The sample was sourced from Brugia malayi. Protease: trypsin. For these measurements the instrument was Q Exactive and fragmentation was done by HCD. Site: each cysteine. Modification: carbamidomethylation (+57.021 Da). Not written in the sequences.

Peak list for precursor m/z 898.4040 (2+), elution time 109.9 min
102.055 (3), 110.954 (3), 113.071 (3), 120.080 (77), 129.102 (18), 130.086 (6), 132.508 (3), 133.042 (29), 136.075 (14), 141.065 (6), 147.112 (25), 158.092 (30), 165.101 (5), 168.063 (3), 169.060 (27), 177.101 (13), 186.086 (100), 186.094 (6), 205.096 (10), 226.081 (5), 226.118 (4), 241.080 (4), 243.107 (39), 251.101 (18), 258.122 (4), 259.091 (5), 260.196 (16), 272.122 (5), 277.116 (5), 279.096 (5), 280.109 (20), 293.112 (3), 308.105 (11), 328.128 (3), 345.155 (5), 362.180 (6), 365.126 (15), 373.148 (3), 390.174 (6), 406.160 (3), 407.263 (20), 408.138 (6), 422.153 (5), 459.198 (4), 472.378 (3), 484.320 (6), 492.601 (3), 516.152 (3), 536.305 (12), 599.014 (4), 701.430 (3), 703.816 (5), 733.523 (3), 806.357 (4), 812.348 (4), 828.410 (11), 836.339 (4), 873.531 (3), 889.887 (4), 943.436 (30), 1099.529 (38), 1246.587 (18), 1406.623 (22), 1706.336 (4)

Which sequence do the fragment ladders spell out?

With m/z 898.4040 and charge 2+, the precursor has a neutral mass of 1794.793 Da.

Reading the y ions from the C-terminus, with water plus a proton (19.018) as the start:
y1 147.112: +128.094 = K
y2 260.196: +113.084 = L/I
y3 407.263: +147.067 = F
y4 536.305: +129.042 = E
y6 828.410: +292.105 = maybe E + Y; order not shown
y7 943.436: +115.026 = D
y ion 1099.529: +156.093 = maybe R, or G + V; order not shown
y ion 1246.587: +147.058 = F
y ion 1406.623: +160.036 = C(+57.02)
Beyond the last y ion, up to the whole peptide (MH+): 389.18 = an unresolved gap

Stepping through the b ions from the N-terminus, beginning from a proton (1.007):
b2 186.086: +185.079 = maybe A + N, or G + Q; order not shown
b3 243.107: +57.021 = G
b4 390.174: +147.067 = F

That gives [185.079 Da]GFCF[156.093 Da]D[292.105 Da]EFLK; these steps do not settle the rest. I and L are not distinguished.

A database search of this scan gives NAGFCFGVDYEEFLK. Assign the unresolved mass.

185.079 Da is NA, whose residues add up to 185.080.
156.093 Da is GV, whose residues add up to 156.090.
292.105 Da is YE, whose residues add up to 292.106.
Total: 1794.792 Da calculated, 1794.793 Da from the precursor.

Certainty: 99%
Identified fragments: b2 = 186.09, F immonium = 120.08, b3 = 243.11, y9 = 1099.53, y7 = 943.44, a2 = 158.09, C(cam) immonium = 133.04, b2-NH3 = 169.06, y1 = 147.11, y11 = 1406.62, int FC-CO = 280.11, y3 = 407.26, y10 = 1246.59, y1-H2O = 129.10, int DY-CO = 251.10, y2 = 260.20, int GFC = 365.13, Y immonium = 136.08, int GF-CO = 177.10, y4 = 536.31, int FC = 308.11, y6 = 828.41, int GF = 205.10, y1-NH3 = 130.09, b4 = 390.17, a4 = 362.18, int DYE = 408.14, int EE = 259.09, int GVD = 272.12, b3-NH3 = 226.08, int DY = 279.10, int EF = 277.12, int YEE = 422.15, y11++ = 703.82, precursor-NH3++ = 889.89, int EE-H2O = 241.08, b8-NH3 = 836.34, int EEF = 406.16, E immonium = 102.06, b4-NH3 = 373.15, int YE = 293.11